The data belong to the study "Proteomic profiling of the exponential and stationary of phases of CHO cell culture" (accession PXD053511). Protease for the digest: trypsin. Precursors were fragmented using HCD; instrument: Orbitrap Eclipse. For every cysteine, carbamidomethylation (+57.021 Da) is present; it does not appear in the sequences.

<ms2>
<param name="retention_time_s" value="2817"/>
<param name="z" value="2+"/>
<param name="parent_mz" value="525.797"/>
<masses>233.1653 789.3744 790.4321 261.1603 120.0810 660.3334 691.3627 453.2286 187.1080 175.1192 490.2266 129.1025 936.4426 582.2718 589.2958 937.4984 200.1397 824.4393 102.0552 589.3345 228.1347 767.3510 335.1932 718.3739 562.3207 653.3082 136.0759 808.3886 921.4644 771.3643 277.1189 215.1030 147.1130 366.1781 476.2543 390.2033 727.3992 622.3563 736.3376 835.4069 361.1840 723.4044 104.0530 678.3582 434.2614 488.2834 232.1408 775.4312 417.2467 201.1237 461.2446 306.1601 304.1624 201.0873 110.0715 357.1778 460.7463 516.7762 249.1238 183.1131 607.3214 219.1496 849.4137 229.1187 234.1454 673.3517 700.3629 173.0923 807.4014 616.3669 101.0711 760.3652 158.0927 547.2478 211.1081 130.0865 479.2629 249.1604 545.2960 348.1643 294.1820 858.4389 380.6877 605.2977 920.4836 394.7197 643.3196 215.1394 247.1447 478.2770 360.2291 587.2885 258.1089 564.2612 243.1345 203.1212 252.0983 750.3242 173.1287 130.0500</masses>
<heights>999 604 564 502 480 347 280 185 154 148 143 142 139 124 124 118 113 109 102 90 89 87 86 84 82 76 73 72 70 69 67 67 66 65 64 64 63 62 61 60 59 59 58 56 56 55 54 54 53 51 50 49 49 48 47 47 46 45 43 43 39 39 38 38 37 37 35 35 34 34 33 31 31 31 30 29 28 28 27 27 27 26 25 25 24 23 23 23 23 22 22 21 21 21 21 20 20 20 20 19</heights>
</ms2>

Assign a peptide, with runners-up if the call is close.
LFVEQVTSK 99%

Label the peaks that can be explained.
- y1, 147.1130
- y2, 234.1454
- y3, 335.1932
- y4, 434.2614
- y5, 562.3207
- y6, 691.3627
- y7, 790.4321
- y8, 937.4984
- b2, 261.1603
- b3, 360.2291
- y1-18, 129.1025
- y1-17, 130.0865
- y5-17, 545.2960
- y6-18, 673.3517
- a2, 233.1653
- int. VEQ, 357.1778
- imm. Q, 101.0711
- imm. E, 102.0552
- imm. F, 120.0810

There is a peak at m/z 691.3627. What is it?
m/z 691.3627 is due to y6, that is, the last 6 residues (EQVTSK), charge 1+.